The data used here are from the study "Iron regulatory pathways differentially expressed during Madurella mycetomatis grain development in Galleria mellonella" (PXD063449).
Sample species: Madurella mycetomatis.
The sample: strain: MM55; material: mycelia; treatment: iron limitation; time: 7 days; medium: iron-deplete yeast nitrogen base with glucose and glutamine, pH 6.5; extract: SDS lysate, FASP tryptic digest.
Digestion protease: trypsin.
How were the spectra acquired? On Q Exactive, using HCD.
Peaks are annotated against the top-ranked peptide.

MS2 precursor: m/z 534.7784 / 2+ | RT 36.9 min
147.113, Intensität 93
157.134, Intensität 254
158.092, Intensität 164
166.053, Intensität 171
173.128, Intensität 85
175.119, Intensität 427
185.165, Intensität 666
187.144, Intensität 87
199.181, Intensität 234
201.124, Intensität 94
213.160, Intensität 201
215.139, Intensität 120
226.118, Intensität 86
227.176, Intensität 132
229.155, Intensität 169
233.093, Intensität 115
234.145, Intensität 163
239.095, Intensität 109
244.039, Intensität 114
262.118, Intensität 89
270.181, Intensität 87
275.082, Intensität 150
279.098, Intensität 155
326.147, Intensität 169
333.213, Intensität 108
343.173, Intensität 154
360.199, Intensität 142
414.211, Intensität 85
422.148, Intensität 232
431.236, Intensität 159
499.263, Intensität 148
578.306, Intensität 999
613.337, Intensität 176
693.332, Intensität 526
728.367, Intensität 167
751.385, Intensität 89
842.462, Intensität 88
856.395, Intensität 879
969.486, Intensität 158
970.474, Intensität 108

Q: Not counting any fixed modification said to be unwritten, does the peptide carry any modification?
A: Negative.

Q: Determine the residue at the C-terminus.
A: Arginine, written R.

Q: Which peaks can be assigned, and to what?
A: [(158.092, "y1-NH3"), (175.119, "y1"), (185.165, "a2"), (213.160, "b2"), (279.098, "internal YD"), (343.173, "y3-NH3"), (360.199, "y3"), (414.211, "y4-NH3"), (431.236, "y4"), (578.306, "y5"), (693.332, "y6"), (856.395, "y7"), (969.486, "y8")]

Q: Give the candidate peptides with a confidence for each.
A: VLYDFAGQR - firm, 99%

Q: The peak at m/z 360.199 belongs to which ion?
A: m/z: 360.199 | Ion: y3 | Description: the last 3 residues (GQR), charge 1+

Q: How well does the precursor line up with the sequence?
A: Calculated m/z 534.7773 implies an error of +2.1 ppm.

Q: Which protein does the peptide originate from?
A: Myosin-1 (MMYC01_204155, A0A175W8Z6), residues 1102 to 1110; number of other genes with the same peptide: 1.